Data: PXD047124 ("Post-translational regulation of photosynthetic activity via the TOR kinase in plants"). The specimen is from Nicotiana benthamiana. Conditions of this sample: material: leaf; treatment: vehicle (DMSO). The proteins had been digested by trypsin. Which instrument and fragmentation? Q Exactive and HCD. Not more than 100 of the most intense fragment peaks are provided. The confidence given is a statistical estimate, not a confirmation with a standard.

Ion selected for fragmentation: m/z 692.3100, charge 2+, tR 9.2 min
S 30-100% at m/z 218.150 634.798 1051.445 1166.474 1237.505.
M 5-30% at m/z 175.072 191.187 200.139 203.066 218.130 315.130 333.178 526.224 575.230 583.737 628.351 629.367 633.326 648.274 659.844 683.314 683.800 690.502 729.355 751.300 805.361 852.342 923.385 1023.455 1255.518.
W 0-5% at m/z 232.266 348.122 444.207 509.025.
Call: DSYGRGDTAQDAK (almost certain, 99%)
PTMs: none
Formula: C55H86N18O24
Precursor error: -0.6 ppm
Bonds covered: 9 of 12
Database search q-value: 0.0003
Precursor neutral mass: 1382.605 Da
Labelled peaks:
a2 175.072
y2-H2O 200.139
b2 203.066
y2 218.150
internal AQD 315.130
y3 333.178
b3-H2O 348.122
y4-NH3 444.207
b10++ 526.224
b11-NH3++ 575.230
b11++ 583.737
y6 633.326
y12++ 634.798
parent-H2O++ 683.314
parent-NH3++ 683.800
b7 751.300
y8 805.361
b8 852.342
b9 923.385
a10 1023.455
b10 1051.445
b11 1166.474
b12 1237.505